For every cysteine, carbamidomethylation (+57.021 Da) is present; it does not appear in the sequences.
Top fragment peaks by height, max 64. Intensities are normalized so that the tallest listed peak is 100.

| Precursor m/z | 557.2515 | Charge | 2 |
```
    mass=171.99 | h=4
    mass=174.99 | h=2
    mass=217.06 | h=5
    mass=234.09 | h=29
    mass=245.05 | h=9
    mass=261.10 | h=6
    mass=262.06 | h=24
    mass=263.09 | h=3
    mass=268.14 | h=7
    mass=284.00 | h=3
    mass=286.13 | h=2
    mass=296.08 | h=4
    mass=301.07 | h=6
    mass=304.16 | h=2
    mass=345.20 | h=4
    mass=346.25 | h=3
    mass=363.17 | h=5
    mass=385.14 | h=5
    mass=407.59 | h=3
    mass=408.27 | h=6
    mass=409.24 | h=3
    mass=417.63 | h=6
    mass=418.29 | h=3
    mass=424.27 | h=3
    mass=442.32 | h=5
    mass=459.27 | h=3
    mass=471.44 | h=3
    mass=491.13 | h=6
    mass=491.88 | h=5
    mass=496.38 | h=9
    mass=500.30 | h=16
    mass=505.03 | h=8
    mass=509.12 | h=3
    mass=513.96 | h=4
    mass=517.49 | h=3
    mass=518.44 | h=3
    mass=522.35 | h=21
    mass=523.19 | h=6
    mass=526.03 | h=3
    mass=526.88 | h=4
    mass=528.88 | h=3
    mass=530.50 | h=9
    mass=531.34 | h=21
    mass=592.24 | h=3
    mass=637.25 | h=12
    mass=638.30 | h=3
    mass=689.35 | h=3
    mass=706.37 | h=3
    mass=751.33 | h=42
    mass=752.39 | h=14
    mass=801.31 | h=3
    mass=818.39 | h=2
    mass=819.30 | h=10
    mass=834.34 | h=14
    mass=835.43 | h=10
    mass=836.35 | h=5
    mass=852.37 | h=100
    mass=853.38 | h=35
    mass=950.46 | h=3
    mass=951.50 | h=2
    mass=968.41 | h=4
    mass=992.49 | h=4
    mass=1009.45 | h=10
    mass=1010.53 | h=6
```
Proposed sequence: NFTNDNFNK
Match confidence: firm
Could also be: none
Calculated monoisotopic mass: 1112.4887 Da
Error: -0.2 ppm
Share of listed intensity explained: 57%
Backbone bonds with an ion: 7 of 8
Protein: Uncharacterized protein (mhp539, Q600B7)
Residues: 943-951
Species: Mesomycoplasma hyopneumoniae
Measured neutral mass: 1112.488 Da
Order not shown by the fragments: N8-K9
Fragment annotation: y2 +NK (261.10) | y3 +F (408.27) | y4 +N (522.35) | y5 +D (637.25) | y6 +N (751.33) | y7 +T (852.37) | y8 2+ +F (500.30) | b2 +NF (262.06) | b3 +T (363.17) | b5 +ND (592.24) | b6 +N (706.37) | y7-H2O (834.34) | b2-NH3 (245.05) | b3-H2O (345.20) | b4-H2O (459.27) | a2 (234.09) | y4 isotope (523.19) | y5 isotope (638.30) | y6 isotope (752.39)

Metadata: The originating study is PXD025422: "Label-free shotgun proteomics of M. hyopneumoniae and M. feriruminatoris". Species listed for the study: Mesomycoplasma hyopneumoniae 232 and Mycoplasma feriruminatoris. Recorded for this sample: strain: 232; material: cells; medium: Hayflick medium without glucose with 0.5% sodium pyruvate; time: 48 h growth. Peptides were produced with trypsin as the protease. Setup: LTQ Orbitrap Velos, CID. Fragment masses are of low resolution, good to about 0.5 m/z.